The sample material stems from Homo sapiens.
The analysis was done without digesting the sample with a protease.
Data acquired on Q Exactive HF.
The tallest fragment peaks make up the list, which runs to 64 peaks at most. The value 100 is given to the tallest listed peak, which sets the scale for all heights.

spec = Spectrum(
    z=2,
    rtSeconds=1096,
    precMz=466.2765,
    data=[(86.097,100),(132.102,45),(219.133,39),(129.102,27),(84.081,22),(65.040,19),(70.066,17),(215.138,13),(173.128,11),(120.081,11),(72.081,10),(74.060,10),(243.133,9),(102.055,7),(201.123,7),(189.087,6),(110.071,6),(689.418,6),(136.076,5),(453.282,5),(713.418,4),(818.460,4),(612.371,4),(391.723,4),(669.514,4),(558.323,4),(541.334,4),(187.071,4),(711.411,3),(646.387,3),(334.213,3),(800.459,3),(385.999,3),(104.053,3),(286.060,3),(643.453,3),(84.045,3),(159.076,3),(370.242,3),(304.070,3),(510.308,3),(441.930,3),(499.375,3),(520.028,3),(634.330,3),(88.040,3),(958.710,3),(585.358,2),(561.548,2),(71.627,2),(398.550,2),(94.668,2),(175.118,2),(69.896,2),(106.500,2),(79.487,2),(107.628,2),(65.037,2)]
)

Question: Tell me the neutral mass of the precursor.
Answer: 930.538 Da, which is the difference m/z − 1.00728 multiplied by 2.

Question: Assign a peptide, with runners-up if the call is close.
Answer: LEKGLATSL
Reliability: 90%
Close rivals: LEQKLTSI, 5%
More than one peptide fits the precursor and some of the fragments.

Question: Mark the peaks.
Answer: 132.102 y1, 219.133 y2, 689.418 y7, 818.460 y8, 243.133 b2, 541.334 b5, 612.371 b6, 713.418 b7, 201.123 y2-H2O, 391.723 b8-H2O(2+), 215.138 a2, 189.087 int(TS), 370.242 int(KGLA), 74.060 imm(T), 84.045 imm(E-H2O), 84.081 imm(K-NH3), 86.097 imm(L/I), 102.055 imm(E)

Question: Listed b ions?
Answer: b2, b5, b6 and b7.